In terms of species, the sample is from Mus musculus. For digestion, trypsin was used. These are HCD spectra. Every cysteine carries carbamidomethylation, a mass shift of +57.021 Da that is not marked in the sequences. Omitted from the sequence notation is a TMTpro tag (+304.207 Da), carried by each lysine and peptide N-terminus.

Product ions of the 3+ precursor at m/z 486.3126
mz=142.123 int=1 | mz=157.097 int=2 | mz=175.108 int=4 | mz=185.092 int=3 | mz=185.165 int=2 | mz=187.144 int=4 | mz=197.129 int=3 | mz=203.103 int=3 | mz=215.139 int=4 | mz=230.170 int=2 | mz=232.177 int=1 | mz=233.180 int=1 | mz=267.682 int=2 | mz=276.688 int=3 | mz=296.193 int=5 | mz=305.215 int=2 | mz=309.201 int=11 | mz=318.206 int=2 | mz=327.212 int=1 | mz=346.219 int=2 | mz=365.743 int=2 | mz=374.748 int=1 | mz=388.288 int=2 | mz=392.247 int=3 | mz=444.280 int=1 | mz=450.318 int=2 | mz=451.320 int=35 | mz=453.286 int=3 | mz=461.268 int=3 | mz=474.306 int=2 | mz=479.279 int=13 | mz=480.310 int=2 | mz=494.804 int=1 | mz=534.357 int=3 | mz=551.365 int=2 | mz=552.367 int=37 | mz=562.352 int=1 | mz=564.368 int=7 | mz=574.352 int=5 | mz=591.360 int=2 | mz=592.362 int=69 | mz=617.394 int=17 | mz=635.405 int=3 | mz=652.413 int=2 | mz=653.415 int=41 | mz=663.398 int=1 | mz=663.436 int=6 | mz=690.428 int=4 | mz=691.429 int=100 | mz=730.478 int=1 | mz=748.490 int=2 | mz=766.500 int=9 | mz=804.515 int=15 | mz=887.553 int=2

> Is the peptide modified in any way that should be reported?
None.

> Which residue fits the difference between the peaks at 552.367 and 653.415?
A gap of 101.048 fits threonine (T), residue mass 101.048.

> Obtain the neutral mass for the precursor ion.
Taking the proton mass 1.00728 off the m/z and then multiplying by 3 gives 1455.916 Da.

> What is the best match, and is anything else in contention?
SSLVITTK
Certainty: 99%

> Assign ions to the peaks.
[(691.429, "b4"), (592.362, "b3"), (653.415, "y3"), (552.367, "y2"), (451.320, "y1"), (804.515, "b5"), (479.279, "b2"), (766.500, "y4"), (564.368, "a3"), (663.436, "a4"), (574.352, "b3-H2O"), (215.139, "int. IT"), (175.108, "int. TT-CO"), (187.144, "int. IT-CO"), (461.268, "b2-H2O"), (276.688, "y2++"), (185.092, "int. TT-H2O"), (203.103, "int. TT"), (534.357, "y2-H2O"), (197.129, "int. IT-H2O"), (635.405, "y3-H2O"), (392.247, "b1"), (305.215, "cleaved tag"), (748.490, "y4-H2O"), (887.553, "b6-H2O"), (267.682, "y2-H2O++"), (318.206, "y3-H2O++"), (480.310, "precursor-H2O+++"), (327.212, "y3++"), (374.748, "y4-H2O++")]

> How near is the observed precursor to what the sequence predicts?
By calculation the m/z is 486.3125, which means an error of +0.1 ppm.

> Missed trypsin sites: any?
No missed cleavages.

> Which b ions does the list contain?
b1, b2, b3, b4 and b5.

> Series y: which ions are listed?
y1, y2, y3 and y4.